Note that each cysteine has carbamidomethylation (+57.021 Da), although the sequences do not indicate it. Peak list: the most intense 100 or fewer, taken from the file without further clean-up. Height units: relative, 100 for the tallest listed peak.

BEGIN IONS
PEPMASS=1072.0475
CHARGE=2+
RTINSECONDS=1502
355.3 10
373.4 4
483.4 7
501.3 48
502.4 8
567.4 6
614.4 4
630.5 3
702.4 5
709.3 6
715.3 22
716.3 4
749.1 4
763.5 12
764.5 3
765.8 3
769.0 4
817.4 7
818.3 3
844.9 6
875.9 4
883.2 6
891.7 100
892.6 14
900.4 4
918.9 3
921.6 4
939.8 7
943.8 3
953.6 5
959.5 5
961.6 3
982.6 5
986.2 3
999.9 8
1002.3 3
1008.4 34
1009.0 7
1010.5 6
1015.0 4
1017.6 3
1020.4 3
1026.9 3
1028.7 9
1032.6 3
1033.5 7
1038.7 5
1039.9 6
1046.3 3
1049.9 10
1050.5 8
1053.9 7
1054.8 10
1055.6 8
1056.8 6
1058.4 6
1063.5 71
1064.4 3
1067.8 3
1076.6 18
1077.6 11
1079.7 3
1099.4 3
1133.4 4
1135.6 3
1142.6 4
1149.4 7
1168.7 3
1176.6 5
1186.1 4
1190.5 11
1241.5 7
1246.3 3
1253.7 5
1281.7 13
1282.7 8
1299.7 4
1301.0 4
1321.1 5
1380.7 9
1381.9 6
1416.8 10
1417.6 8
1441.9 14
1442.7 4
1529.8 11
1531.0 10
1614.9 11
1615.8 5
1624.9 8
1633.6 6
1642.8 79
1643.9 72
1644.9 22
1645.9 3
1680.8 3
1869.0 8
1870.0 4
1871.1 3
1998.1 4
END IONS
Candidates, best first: {"VFDGMGRPTDGGPEIIPEKK": "99%"}
Mods: none | Formula: C94H151N25O30S | Precursor error: +1.2 ppm | Share of listed intensity explained: 54% | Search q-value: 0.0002 | Measured neutral mass: 2142.080 Da | Stretches of unproven order: V1-D3, G4-G6, P8-T9, P13-E14, P17-E18
Marked peaks: 483.4 (y4-H2O), 501.3 (y4), 502.4 (y4 iso1), 614.4 (y5), 763.5 (b7), 764.5 (b7 iso1), 769.0 (y14 2+), 891.7 (y17 2+), 953.6 (y8), 961.6 (b9), 1010.5 (y9), 1050.5 (y10-NH3), 1063.5 (precursor-H2O 2+), 1067.8 (y10), 1076.6 (b10), 1077.6 (b10 iso1), 1133.4 (b11), 1190.5 (b12), 1380.7 (y13), 1381.9 (y13 iso1), 1416.8 (b14), 1529.8 (b15), 1614.9 (a16), 1624.9 (b16-H2O), 1642.8 (b16), 1643.9 (b16 iso1), 1869.0 (b18), 1870.0 (b18 iso1)

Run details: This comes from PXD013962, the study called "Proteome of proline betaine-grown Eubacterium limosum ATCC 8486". This sample is of Eubacterium limosum origin. Anaerobic cultures harvested at OD600 0.45; cryogrinding, RIPA and urea/thiourea lysis, TCA precipitation, trypsin digestion; 2D LC (high-pH C18, 8 fractions, then low-pH C18) on Orbitrap Fusion with CID/ETD ion-trap MS2. Experimental condition: strain: ATCC 8486; material: cells; medium: defined medium with 50 mM proline betaine; treatment: growth substrate proline betaine. Protease for the digest: trypsin. Instrument: Orbitrap Fusion. Fragment m/z values are accurate only to about 0.5.